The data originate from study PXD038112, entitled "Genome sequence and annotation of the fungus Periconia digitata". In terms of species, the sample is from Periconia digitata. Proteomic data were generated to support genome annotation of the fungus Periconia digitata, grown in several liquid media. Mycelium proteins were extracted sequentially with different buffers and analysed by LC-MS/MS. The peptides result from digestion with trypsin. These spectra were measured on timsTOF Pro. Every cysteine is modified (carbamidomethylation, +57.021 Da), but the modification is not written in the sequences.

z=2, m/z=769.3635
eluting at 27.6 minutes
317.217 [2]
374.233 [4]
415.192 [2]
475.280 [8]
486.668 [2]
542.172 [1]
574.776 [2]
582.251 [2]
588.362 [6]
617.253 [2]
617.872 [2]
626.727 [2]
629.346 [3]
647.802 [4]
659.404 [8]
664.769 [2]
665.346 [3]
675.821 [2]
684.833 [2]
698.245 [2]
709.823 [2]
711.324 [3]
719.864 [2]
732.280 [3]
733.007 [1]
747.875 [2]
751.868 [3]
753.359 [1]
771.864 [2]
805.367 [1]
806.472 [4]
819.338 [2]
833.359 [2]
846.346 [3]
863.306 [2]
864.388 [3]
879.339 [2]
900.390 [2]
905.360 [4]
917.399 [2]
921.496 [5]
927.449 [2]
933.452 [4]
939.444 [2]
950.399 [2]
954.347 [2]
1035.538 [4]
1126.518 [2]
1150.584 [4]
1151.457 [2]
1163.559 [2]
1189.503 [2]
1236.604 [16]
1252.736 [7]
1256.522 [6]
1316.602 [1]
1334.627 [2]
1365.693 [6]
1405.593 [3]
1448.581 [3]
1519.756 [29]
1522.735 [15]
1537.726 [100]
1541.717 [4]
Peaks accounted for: 317.22 -> y3 | 374.23 -> y4 | 475.28 -> y5 | 588.36 -> y6 | 659.40 -> y7 | 806.47 -> y8 | 921.50 -> y9 | 1035.54 -> y10 | 1236.60 -> y12 | 617.25 -> b6 | 732.28 -> b7 | 879.34 -> b8 | 950.40 -> b9 | 1334.63 -> b13 | 1316.60 -> b13-H2O
Peptide: TAESNNDFALTGLGK
P(correct): 90%
Other contenders: none close
Modifications: none; Formula: C65H104N18O25; Calculated monoisotopic mass: 1536.7420 Da; Precursor error: -19.2 ppm; Intensity explained: 21%; Cleavages seen: 10 of 14; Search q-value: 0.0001; Protein: V-type proton ATPase subunit D (PDIGIT_LOCUS5573, A0A9W4UDZ0); Taxon: Periconia digitata; Neutral mass: 1536.712 Da; Termini: one end was not made by the enzyme; Order not shown by the fragments: T1-E3, S4-N5, G14-K15